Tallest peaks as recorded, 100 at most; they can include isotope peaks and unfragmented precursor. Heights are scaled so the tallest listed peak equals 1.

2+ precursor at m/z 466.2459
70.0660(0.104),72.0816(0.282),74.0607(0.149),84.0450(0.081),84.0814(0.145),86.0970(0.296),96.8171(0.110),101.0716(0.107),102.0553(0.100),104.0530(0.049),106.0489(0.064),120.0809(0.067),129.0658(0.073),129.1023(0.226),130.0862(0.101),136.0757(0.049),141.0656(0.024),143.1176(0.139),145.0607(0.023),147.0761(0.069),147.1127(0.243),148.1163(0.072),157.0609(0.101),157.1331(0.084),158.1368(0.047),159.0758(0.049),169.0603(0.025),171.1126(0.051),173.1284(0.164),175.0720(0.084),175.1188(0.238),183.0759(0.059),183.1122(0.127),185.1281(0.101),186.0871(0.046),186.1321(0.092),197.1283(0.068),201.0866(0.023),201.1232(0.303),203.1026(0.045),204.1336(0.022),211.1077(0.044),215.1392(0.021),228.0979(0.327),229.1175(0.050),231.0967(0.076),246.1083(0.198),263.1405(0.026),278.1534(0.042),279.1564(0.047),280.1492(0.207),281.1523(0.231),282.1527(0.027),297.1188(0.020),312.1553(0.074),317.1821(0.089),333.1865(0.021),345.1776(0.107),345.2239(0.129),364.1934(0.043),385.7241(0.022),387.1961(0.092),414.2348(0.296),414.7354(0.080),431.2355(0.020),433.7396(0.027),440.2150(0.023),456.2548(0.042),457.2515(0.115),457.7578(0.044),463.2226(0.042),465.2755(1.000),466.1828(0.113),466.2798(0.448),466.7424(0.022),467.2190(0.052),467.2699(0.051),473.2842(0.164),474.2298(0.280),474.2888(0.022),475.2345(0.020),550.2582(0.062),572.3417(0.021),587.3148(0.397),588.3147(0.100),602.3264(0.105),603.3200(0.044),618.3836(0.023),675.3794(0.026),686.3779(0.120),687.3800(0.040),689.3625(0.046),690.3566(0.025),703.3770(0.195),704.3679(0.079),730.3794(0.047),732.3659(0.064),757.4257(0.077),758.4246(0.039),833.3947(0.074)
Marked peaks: 175.1188: y1 | 387.1961: y3 | 474.2298: y4 | 587.3148: y5 | 686.3779: y6 | 757.4257: y7 | 175.0720: b2 | 246.1083: b3 | 345.1776: b4 | 157.0609: b2-H2O | 228.0979: b3-H2O | 147.0761: a2 | 317.1821: a4 | 70.0660: immonium P | 72.0816: immonium V | 86.0970: immonium L/I | 475.2345: y4 iso1 | 588.3147: y5 iso1 | 687.3800: y6 iso1 | 758.4246: y7 iso1
Best hit: SSAVLSPDR
Estimated confidence: 99%
Mods: none | Elemental formula: C38H66N12O15 | Theoretical neutral mass: 930.4771 Da | Share of listed intensity explained: 29% | Cleavages seen: 6 of 8 | Measured neutral mass: 930.477 Da

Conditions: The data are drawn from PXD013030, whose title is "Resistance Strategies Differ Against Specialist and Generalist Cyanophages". Sample conditions: organism: Synechococcus; treatment: uninfected. Proteolysis was carried out with trypsin. MS2 spectra: HCD, acquired on Q Exactive.